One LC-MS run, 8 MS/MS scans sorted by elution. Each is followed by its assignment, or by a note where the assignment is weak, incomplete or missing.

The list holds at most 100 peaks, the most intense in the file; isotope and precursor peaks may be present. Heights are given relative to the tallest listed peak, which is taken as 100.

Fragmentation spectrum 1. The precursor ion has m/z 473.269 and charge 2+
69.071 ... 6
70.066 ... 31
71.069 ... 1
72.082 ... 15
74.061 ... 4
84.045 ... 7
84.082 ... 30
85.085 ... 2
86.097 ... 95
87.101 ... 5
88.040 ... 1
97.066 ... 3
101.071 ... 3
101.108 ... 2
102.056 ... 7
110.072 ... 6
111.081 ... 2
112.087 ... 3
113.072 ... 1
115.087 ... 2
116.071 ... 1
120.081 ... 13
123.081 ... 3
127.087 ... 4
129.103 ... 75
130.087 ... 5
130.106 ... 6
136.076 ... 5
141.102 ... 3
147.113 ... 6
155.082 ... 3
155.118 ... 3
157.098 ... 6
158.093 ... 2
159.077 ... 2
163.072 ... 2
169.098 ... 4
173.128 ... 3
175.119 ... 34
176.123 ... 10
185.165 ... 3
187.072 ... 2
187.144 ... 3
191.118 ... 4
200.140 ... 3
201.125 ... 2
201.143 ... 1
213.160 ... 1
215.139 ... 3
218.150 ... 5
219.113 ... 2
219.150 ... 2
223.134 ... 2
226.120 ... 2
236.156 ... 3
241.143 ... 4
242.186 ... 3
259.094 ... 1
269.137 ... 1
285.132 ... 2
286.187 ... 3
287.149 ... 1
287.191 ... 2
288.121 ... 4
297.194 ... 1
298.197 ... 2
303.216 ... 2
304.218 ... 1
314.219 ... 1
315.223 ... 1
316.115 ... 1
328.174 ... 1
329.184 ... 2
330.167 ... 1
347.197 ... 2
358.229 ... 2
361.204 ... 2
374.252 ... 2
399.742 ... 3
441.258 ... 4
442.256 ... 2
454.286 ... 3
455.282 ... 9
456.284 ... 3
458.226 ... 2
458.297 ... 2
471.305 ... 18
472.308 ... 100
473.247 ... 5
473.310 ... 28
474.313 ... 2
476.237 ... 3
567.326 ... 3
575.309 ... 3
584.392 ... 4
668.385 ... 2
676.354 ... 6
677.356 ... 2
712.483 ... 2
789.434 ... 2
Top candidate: GVITVEEAK 95%
Chemical formula: C41H72N10O15
Protein match: Chaperonin GroEL (groEL, A0A0K2G9S5)
Taxon: Nitrospira moscoviensis
Peak identities: 147.113 = y1, 218.150 = y2, 347.197 = y3, 476.237 = y4, 575.309 = y5, 676.354 = y6, 789.434 = y7, 157.098 = b2, 130.087 = y1-NH3, 200.140 = y2-H2O, 201.125 = y2-NH3, 329.184 = y3-H2O, 330.167 = y3-NH3, 458.226 = y4-H2O, 129.103 = a2, 242.186 = a3, 185.165 = internal VI-CO, 187.144 = internal IT-CO, 213.160 = internal VI, 215.139 = internal IT, 259.094 = internal EE, 72.082 = imm V, 74.061 = imm T, 84.045 = imm E-H2O, 84.082 = imm K-NH3, 86.097 = imm L/I, 101.108 = imm K, 102.056 = imm E, 85.085 = imm K-NH3 M+1, 87.101 = imm L/I M+1, 130.106 = a2 M+1, 677.356 = y6 M+1

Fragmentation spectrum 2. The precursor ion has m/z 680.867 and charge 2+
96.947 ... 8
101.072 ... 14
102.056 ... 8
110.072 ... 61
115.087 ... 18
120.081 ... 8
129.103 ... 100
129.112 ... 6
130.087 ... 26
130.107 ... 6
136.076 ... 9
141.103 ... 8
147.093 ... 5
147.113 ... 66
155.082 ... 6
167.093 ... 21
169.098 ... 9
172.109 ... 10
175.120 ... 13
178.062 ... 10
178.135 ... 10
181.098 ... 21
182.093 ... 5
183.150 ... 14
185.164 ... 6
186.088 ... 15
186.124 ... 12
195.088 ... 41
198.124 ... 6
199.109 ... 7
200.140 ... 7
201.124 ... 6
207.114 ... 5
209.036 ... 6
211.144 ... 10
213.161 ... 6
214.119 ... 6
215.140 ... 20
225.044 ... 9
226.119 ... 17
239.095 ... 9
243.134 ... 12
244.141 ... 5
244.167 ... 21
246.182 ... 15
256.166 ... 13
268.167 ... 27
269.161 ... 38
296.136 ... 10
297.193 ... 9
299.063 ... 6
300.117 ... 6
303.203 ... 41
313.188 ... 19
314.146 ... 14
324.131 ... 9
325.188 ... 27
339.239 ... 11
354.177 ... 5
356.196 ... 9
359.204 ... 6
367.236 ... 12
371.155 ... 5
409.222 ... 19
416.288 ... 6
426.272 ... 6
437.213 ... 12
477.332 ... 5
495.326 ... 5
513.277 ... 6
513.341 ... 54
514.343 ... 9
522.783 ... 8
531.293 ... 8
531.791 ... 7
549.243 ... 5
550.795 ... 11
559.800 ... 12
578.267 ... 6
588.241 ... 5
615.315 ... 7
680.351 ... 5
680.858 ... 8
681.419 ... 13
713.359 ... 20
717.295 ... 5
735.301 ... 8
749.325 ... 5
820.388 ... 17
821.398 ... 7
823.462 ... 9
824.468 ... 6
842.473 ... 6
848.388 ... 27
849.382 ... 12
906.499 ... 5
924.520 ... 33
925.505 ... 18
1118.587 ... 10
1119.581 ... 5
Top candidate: IEGHTD(-h2o)NVPIGVK 80%; alternatively IEGHT(-h2o)DNVPIGVK 10%
These differ only in where the modification sits.
Protein match: OmpA-like domain-containing protein (NITMOv2_2507, A0A0K2GD97)
Taxon: Nitrospira moscoviensis
Peak identities (top candidate): 147.113 = y1, 246.182 = y2, 303.203 = y3, 416.288 = y4, 513.341 = y5, 823.462 = y8, 924.520 = y9, 531.293 = y10(2+), 1118.587 = y11, 559.800 = y11(2+), 243.134 = b2, 437.213 = b4, 749.325 = b7, 848.388 = b8, 129.103 = y1-H2O, 130.087 = y1-NH3, 906.499 = y9-H2O, 522.783 = y10-NH3(2+), 550.795 = y11-H2O(2+), 615.315 = y12-H2O(2+), 215.140 = a2, 409.222 = a4, 268.167 = internal PIG, 296.136 = internal GHT, 324.131 = internal EGH, 367.236 = internal VPIG, 102.056 = imm E, 110.072 = imm H, 130.107 = y1-H2O M+1, 514.343 = y5 M+1, 531.791 = y10(2+) M+1, 824.468 = y8 M+1, 1119.581 = y11 M+1

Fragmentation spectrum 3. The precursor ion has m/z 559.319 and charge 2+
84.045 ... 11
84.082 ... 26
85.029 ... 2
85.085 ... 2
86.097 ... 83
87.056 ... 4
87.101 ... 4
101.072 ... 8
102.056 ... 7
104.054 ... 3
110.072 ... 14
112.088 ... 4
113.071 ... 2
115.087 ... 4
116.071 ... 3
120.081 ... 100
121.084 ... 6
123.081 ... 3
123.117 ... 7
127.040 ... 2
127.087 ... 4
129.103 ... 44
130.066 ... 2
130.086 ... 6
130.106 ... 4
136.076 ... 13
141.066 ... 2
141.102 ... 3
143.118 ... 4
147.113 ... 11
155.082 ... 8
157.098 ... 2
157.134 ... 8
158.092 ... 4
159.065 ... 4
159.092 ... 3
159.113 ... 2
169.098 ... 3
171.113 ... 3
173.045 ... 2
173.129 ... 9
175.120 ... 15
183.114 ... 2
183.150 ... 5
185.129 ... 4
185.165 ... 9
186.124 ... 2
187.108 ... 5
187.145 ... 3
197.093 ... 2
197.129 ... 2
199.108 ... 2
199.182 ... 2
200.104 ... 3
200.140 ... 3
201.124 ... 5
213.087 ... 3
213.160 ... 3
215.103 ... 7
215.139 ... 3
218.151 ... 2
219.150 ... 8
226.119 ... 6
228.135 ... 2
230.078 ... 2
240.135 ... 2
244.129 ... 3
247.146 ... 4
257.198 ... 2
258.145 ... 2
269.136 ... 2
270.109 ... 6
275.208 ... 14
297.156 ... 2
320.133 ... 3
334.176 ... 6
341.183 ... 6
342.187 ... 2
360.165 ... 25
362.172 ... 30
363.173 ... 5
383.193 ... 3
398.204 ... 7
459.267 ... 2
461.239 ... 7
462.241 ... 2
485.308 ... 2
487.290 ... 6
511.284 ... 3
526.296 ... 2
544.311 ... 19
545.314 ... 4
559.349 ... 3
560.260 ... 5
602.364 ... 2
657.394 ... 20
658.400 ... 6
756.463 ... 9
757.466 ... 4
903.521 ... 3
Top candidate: (fo)-SVFVIGPDKK 85%
Chemical formula: C52H84N12O15
Protein match: Peroxiredoxin (bcp3, A0A0K2GCR5)
Taxon: Nitrospira moscoviensis
Peak identities: 147.113 = y1, 275.208 = y2, 487.290 = y4, 544.311 = y5, 657.394 = y6, 756.463 = y7, 215.103 = b2, 362.172 = b3, 461.239 = b4, 129.103 = y1-H2O, 130.086 = y1-NH3, 257.198 = y2-H2O, 526.296 = y5-H2O, 197.093 = b2-H2O, 187.108 = a2, 334.176 = a3, 127.087 = internal GP-CO, 143.118 = internal IG-CO, 155.082 = internal GP, 171.113 = internal IG, 185.165 = internal VI-CO, 213.087 = internal PD, 213.160 = internal VI, 219.150 = internal VF-CO, 244.129 = internal DK, 247.146 = internal VF, 270.109 = internal GPD, 341.183 = internal PDK, 383.193 = internal IGPD, 398.204 = internal GPDK, 84.082 = imm K-NH3, 86.097 = imm L/I, 120.081 = imm F, 85.085 = imm K-NH3 M+1, 87.101 = imm L/I M+1, 121.084 = imm F M+1, 130.106 = y1-H2O M+1, 342.187 = internal PDK M+1, 363.173 = b3 M+1, 462.241 = b4 M+1, 545.314 = y5 M+1, 658.400 = y6 M+1, 757.466 = y7 M+1

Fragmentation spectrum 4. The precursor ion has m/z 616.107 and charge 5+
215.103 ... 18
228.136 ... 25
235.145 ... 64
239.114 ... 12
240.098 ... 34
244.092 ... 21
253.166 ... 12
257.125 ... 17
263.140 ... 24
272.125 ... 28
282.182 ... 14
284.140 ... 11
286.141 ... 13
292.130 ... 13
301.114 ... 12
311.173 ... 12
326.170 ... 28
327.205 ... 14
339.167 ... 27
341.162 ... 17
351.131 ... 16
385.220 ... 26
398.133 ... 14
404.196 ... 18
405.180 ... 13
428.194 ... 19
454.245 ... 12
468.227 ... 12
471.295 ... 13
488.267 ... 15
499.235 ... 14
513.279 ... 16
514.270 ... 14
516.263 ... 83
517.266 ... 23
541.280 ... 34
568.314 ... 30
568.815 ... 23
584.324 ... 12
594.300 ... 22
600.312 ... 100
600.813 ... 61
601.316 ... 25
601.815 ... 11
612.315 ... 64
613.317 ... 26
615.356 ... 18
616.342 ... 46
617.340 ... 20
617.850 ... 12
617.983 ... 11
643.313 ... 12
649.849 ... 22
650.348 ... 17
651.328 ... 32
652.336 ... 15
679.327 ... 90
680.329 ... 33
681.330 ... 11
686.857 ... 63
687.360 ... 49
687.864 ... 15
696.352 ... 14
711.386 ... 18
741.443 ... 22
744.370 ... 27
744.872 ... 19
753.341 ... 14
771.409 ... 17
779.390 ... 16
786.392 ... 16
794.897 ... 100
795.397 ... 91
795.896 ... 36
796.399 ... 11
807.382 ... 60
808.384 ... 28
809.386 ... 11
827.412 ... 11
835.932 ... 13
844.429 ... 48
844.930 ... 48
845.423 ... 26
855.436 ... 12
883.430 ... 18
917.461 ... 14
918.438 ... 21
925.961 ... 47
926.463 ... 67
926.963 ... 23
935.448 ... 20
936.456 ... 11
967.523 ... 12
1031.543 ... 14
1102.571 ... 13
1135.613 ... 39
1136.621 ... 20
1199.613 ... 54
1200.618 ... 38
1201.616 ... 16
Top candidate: SPWGIAVDGAGDVYVTDTGNHRIEKFDR via the M+1 peak 90%
Chemical formula: C135H203N39O44
Protein match: Putative NHL repeat protein (NITMOv2_1342, A0A0K2G9Z7)
Taxon: Nitrospira moscoviensis
Peak identities: 686.857 = y11(2+), 744.370 = y12(2+), 794.897 = y13(2+), 844.429 = y14(2+), 925.961 = y15(2+), 428.194 = b4, 541.280 = b5, 612.315 = b6, 711.386 = b7, 883.430 = b9, 339.167 = y5-NH3(2+), 786.392 = y13-NH3(2+), 917.461 = y15-NH3(2+), 594.300 = b6-H2O, 513.279 = a5, 584.324 = a6, 855.436 = a9, 244.092 = internal DGA, 272.125 = internal VDG, 286.141 = internal AVD, 301.114 = internal DGAG, 341.162 = internal PWG, 454.245 = internal PWGI, 613.317 = b6 M+1, 687.360 = y11(2+) M+1, 687.864 = y11(2+) M+2, 744.872 = y12(2+) M+1, 795.397 = y13(2+) M+1, 795.896 = y13(2+) M+2, 796.399 = y13(2+) M+3, 844.930 = y14(2+) M+1, 926.463 = y15(2+) M+1, 926.963 = y15(2+) M+2

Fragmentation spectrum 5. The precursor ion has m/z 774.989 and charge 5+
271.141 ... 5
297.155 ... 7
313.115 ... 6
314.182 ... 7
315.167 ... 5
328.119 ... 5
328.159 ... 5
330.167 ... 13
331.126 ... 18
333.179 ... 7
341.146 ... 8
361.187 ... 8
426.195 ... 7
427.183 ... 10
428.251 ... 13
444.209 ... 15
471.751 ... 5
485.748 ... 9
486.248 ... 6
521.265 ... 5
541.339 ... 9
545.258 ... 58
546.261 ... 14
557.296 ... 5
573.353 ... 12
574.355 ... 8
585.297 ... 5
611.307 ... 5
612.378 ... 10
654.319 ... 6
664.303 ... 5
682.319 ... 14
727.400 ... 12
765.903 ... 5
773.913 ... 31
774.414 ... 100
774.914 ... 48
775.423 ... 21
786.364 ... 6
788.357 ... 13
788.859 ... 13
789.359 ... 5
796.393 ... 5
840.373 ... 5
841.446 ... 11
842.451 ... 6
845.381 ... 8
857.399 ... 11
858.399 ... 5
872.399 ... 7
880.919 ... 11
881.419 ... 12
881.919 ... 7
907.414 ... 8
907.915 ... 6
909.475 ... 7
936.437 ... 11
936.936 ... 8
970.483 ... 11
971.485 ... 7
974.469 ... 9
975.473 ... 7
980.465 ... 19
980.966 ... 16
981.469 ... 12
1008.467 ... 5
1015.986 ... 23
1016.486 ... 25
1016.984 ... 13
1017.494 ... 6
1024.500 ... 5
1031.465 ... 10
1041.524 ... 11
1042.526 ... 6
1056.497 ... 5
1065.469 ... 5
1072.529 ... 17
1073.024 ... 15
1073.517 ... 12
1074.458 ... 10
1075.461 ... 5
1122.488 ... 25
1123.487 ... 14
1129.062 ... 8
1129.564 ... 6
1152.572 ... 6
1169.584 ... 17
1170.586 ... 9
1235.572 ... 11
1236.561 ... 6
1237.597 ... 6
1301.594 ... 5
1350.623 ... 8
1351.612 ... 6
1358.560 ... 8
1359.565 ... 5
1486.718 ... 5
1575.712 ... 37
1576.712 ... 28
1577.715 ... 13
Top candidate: IAKDLADNEAQINSELLAAQGKPQDIGGYYHPDDAK via the M+2 peak 85%; alternatively IAKDLADNEAQIN(deam)SELLAAQGKPQDIGGYYHPDDAK via the M+1 peak 10%
Deamidation and a 13C precursor both add about 1 Da.
Chemical formula: C168H262N46O59
Protein match: Isocitrate dehydrogenase [NADP] (idh, A0A0K2G8E9)
Taxon: Nitrospira moscoviensis
Peak identities (top candidate): 333.179 = y3, 545.258 = y5, 682.319 = y6, 845.381 = y7, 1065.469 = y9, 1122.488 = y10, 1235.572 = y11, 1575.712 = y14, 788.357 = y14(2+), 880.919 = y16(2+), 980.465 = y18(2+), 1015.986 = y19(2+), 1072.529 = y20(2+), 1129.062 = y21(2+), 428.251 = b4, 541.339 = b5, 612.378 = b6, 727.400 = b7, 841.446 = b8, 970.483 = b9, 485.748 = b9(2+), 1041.524 = b10, 521.265 = b10(2+), 1169.584 = b11, 585.297 = b11(2+), 315.167 = y3-H2O, 664.303 = y6-H2O, 872.399 = y16-NH3(2+), 936.437 = y17-NH3(2+), 1024.500 = b10-NH3, 271.141 = internal AAQ, 313.115 = internal NSE-H2O, 314.182 = internal QGK, 330.167 = internal SEL, 331.126 = internal NSE, 341.146 = internal PQD, 444.209 = internal INSE, 486.248 = b9(2+) M+1, 546.261 = y5 M+1, 788.859 = y14(2+) M+1, 789.359 = y14(2+) M+2, 842.451 = b8 M+1, 881.419 = y16(2+) M+1, 881.919 = y16(2+) M+2, 936.936 = y17-NH3(2+) M+1, 971.485 = b9 M+1, 980.966 = y18(2+) M+1, 981.469 = y18(2+) M+2, 1016.486 = y19(2+) M+1, 1016.984 = y19(2+) M+2, 1017.494 = y19(2+) M+3, 1042.526 = b10 M+1, 1073.024 = y20(2+) M+1, 1073.517 = y20(2+) M+2, 1123.487 = y10 M+1, 1129.564 = y21(2+) M+1, 1170.586 = b11 M+1, 1576.712 = y14 M+1, 1577.715 = y14 M+2

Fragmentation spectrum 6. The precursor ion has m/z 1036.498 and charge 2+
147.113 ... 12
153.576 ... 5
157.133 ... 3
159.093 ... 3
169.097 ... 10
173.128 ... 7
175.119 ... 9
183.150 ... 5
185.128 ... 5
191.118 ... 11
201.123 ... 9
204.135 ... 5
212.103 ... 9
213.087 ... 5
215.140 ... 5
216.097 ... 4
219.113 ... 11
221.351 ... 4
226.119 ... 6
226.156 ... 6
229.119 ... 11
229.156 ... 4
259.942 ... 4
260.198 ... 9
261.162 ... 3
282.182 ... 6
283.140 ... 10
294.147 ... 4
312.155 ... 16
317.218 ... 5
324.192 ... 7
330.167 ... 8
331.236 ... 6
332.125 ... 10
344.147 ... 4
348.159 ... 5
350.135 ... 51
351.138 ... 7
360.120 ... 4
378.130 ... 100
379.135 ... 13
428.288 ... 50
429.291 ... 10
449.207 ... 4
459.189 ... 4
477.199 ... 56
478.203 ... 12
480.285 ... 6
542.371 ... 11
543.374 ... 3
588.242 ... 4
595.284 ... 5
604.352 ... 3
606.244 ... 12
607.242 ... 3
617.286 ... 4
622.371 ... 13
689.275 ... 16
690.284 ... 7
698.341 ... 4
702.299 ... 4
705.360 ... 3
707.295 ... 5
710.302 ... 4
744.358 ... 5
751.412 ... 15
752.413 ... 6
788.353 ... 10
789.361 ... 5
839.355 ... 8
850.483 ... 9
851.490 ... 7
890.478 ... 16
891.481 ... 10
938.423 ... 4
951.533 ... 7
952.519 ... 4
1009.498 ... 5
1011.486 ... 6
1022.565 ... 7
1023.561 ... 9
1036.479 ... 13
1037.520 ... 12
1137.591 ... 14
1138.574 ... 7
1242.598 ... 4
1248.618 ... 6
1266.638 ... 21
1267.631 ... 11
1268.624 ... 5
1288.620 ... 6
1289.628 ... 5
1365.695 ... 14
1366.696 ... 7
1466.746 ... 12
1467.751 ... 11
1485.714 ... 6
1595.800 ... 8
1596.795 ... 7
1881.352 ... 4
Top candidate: (fo)-EGYVETVEDATVEGHPALK 90%
Chemical formula: C90H138N22O34
Protein match: Small ribosomal subunit protein uS8 (rpsH, A0A0K2G9M0)
Taxon: Nitrospira moscoviensis
Peak identities: 147.113 = y1, 260.198 = y2, 331.236 = y3, 428.288 = y4, 622.371 = y6, 751.412 = y7, 850.483 = y8, 951.533 = y9, 1022.565 = y10, 1137.591 = y11, 1266.638 = y12, 1365.695 = y13, 1466.746 = y14, 1595.800 = y15, 378.130 = b3, 477.199 = b4, 606.244 = b5, 707.295 = b6, 1248.618 = y12-H2O, 360.120 = b3-H2O, 459.189 = b4-H2O, 588.242 = b5-H2O, 689.275 = b6-H2O, 788.353 = b7-H2O, 350.135 = a3, 449.207 = a4, 157.133 = internal AL-CO, 169.097 = internal PA, 173.128 = internal TV-CO, 185.128 = internal AL, 201.123 = internal TV, 229.119 = internal VE, 282.182 = internal PAL, 312.155 = internal VET-H2O, 330.167 = internal VET, 344.147 = internal VED, 351.138 = a3 M+1, 379.135 = b3 M+1, 429.291 = y4 M+1, 478.203 = b4 M+1, 607.242 = b5 M+1, 690.284 = b6-H2O M+1, 752.413 = y7 M+1, 789.361 = b7-H2O M+1, 851.490 = y8 M+1, 1023.561 = y10 M+1, 1267.631 = y12 M+1, 1268.624 = y12 M+2, 1366.696 = y13 M+1, 1467.751 = y14 M+1, 1596.795 = y15 M+1

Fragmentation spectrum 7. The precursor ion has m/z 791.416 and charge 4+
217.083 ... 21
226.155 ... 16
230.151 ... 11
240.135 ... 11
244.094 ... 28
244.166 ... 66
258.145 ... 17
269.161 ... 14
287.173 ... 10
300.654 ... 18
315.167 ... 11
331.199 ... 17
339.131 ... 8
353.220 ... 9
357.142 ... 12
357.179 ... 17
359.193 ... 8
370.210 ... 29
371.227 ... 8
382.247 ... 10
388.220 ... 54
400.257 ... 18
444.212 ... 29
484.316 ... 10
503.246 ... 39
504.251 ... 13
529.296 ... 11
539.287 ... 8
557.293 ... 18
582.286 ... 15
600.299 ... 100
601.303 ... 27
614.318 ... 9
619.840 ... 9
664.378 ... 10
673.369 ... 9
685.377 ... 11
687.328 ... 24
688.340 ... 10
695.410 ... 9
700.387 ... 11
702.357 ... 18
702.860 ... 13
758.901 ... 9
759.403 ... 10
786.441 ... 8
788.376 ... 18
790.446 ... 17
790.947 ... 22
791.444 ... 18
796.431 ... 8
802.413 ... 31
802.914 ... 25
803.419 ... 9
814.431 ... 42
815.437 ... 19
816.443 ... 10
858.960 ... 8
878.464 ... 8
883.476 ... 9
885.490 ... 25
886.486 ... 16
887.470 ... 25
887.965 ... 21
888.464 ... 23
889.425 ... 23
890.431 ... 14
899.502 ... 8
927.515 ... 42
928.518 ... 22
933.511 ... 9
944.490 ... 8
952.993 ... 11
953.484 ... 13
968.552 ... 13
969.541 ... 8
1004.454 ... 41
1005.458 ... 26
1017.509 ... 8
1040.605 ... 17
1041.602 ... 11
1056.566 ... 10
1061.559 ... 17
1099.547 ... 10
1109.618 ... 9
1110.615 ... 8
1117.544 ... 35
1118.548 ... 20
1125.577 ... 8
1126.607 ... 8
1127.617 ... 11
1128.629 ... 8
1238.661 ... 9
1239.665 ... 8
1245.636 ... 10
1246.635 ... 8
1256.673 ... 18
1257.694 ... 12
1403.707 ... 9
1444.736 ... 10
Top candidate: SLNEIKEILSEMGLSLGTKIDTTSPN(deam)GSPK via the M+2 peak 90%
Chemical formula: C135H230N34O50S
Protein match: DNA-directed RNA polymerase subunit alpha (rpoA, A0A0K2G9L2)
Taxon: Nitrospira moscoviensis
Peak identities: 244.166 = y2, 331.199 = y3, 388.220 = y4, 503.246 = y5, 600.299 = y6, 300.654 = y6(2+), 687.328 = y7, 788.376 = y8, 889.425 = y9, 1004.454 = y10, 1117.544 = y11, 1245.636 = y12, 1403.707 = y14, 702.357 = y14(2+), 758.901 = y15(2+), 802.413 = y16(2+), 858.960 = y17(2+), 887.470 = y18(2+), 952.993 = y19(2+), 1017.509 = y20(2+), 315.167 = b3, 444.212 = b4, 557.293 = b5, 814.431 = b7, 927.515 = b8, 1040.605 = b9, 1127.617 = b10, 1256.673 = b11, 1444.736 = b13, 226.155 = y2-H2O, 370.210 = y4-H2O, 582.286 = y6-H2O, 614.318 = y12-H2O(2+), 878.464 = y18-H2O(2+), 539.287 = b5-H2O, 796.431 = b7-H2O, 1109.618 = b10-H2O, 1238.661 = b11-H2O, 619.840 = b11-H2O(2+), 287.173 = a3, 529.296 = a5, 786.441 = a7, 217.083 = internal SE, 230.151 = internal TK, 240.135 = internal KE-H2O, 244.094 = internal NE, 258.145 = internal KE, 353.220 = internal EIK-H2O, 357.142 = internal SPN(deam)G, 357.179 = internal LNE, 359.193 = internal SLGT, 371.227 = internal EIK, 400.257 = internal LGTK, 484.316 = internal IKEI, 504.251 = y5 M+1, 601.303 = y6 M+1, 702.860 = y14(2+) M+1, 759.403 = y15(2+) M+1, 802.914 = y16(2+) M+1, 803.419 = y16(2+) M+2, 815.437 = b7 M+1, 816.443 = b7 M+2, 887.965 = y18(2+) M+1, 888.464 = y18(2+) M+2, 890.431 = y9 M+1, 928.518 = b8 M+1, 1005.458 = y10 M+1, 1041.602 = b9 M+1, 1110.615 = b10-H2O M+1, 1118.548 = y11 M+1, 1128.629 = b10 M+1, 1239.665 = b11-H2O M+1, 1246.635 = y12 M+1

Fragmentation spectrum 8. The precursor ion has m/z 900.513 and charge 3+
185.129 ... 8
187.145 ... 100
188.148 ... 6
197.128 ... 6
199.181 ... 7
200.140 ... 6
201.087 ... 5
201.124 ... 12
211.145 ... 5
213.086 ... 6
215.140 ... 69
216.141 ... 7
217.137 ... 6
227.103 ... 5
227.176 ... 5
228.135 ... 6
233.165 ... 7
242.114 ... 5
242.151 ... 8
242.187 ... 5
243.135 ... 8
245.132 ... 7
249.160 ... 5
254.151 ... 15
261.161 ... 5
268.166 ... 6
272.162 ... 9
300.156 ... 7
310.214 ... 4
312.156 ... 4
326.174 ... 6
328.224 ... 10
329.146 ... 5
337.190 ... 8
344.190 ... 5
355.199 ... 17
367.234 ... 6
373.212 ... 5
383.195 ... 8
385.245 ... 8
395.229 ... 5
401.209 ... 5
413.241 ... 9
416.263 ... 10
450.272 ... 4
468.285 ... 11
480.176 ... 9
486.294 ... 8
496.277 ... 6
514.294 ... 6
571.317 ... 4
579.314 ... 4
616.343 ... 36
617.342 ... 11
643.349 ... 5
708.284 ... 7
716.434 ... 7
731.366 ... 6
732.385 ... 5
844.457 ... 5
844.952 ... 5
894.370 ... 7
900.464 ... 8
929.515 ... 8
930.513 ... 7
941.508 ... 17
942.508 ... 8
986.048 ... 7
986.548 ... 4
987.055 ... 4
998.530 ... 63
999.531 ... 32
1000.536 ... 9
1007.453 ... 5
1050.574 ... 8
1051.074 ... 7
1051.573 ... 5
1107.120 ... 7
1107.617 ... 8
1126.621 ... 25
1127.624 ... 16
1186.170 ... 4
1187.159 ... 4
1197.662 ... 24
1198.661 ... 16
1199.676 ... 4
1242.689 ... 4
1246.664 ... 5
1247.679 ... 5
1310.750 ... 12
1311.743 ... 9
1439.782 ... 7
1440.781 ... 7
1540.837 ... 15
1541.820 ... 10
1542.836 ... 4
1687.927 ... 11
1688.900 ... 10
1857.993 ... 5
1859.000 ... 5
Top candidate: TLLSAIELGLFTELAKGPLDAEQLR via the M+1 peak 99%
Chemical formula: C122H204N30O38
Protein match: Tetracenomycin polyketide synthesis 8-O-methyl transferase TcmO (tcmO, A0A0K2GC41)
Taxon: Nitrospira moscoviensis
Peak identities: 416.263 = y3, 616.343 = y5, 731.366 = y6, 844.457 = y7, 941.508 = y8, 998.530 = y9, 1126.621 = y10, 1197.662 = y11, 1310.750 = y12, 1439.782 = y13, 1540.837 = y14, 1687.927 = y15, 1857.993 = y17, 929.515 = y17(2+), 986.048 = y18(2+), 1050.574 = y19(2+), 1107.120 = y20(2+), 1242.689 = y23(2+), 215.140 = b2, 328.224 = b3, 486.294 = b5, 197.128 = b2-H2O, 310.214 = b3-H2O, 468.285 = b5-H2O, 187.145 = a2, 185.129 = internal AI, 199.181 = internal LL-CO, 200.140 = internal AK, 201.087 = internal AE, 201.124 = internal LS, 211.145 = internal PL, 227.176 = internal LL, 233.165 = internal LF-CO, 242.151 = internal QL, 243.135 = internal IE, 254.151 = internal LSA-H2O, 261.161 = internal LF, 268.166 = internal GPL, 272.162 = internal LSA, 300.156 = internal ELG, 326.174 = internal PLD, 329.146 = internal AEQ, 383.195 = internal GPLD, 385.245 = internal LLSA, 413.241 = internal IELG, 188.148 = a2 M+1, 216.141 = b2 M+1, 617.342 = y5 M+1, 942.508 = y8 M+1, 986.548 = y18(2+) M+1, 987.055 = y18(2+) M+2, 999.531 = y9 M+1, 1000.536 = y9 M+2, 1051.074 = y19(2+) M+1, 1051.573 = y19(2+) M+2, 1107.617 = y20(2+) M+1, 1127.624 = y10 M+1, 1198.661 = y11 M+1, 1311.743 = y12 M+1, 1440.781 = y13 M+1, 1859.000 = y17 M+1

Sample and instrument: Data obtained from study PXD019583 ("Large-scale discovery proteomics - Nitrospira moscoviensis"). The sample is from Nitrospira moscoviensis. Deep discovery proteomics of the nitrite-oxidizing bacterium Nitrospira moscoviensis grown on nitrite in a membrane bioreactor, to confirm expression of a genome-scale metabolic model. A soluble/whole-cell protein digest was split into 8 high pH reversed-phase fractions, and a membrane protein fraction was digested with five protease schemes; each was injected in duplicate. Sample details: strain: M-1; genome: NZ_CP011801.1; material: cells; medium: NOB mineral salts medium with nitrite; setting: membrane bioreactor, steady state; extract: membrane protein fraction (DDM solubilised). Digested with trypsin. Mass spectrometer: Q Exactive.